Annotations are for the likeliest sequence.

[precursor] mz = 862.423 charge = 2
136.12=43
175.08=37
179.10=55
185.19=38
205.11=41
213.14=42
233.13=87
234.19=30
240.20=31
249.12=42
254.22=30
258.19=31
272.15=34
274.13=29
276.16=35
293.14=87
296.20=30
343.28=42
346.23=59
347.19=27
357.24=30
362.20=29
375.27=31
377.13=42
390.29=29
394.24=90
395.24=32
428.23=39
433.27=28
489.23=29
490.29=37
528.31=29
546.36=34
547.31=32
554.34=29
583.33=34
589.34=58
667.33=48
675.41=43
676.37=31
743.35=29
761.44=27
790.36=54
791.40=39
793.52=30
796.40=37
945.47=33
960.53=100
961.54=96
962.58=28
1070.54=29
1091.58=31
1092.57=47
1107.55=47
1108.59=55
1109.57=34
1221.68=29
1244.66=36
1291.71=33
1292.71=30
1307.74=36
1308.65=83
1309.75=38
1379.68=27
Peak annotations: 175.08 -> y1; 205.11 -> a2; 233.13 -> b2; 346.23 -> b3; 390.29 -> y3; 489.23 -> y4; 528.31 -> y5-18; 546.36 -> y5; 554.34 -> y10^2; 589.34 -> a6; 675.41 -> y6; 790.36 -> y7; 793.52 -> a8; 960.53 -> y9; 1107.55 -> y10; 1307.74 -> y12
Proposed sequence: TMLASLM[Oxidation]GLDEGVTNR
Match probability: 80%
Could also be: TM[Oxidation]LASLMGLDEGVTNR (20%)
Positional isomers that this scan does not fully resolve.
Taxon: Nitrosopumilus maritimus

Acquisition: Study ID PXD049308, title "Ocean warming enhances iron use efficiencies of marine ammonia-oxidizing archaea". Sample organism: Nitrosopumilus maritimus SCM1. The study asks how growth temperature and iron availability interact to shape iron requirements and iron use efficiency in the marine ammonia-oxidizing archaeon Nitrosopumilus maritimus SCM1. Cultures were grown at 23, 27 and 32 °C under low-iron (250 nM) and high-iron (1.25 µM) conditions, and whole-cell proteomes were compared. Sample details: strain: SCM1; material: whole cells; medium: trace metal clean medium with 1 mM ammonia. Proteolytic enzyme: trypsin. Acquisition was done on Orbitrap Fusion. Low-resolution MS/MS; allow 0.5 m/z on fragment masses.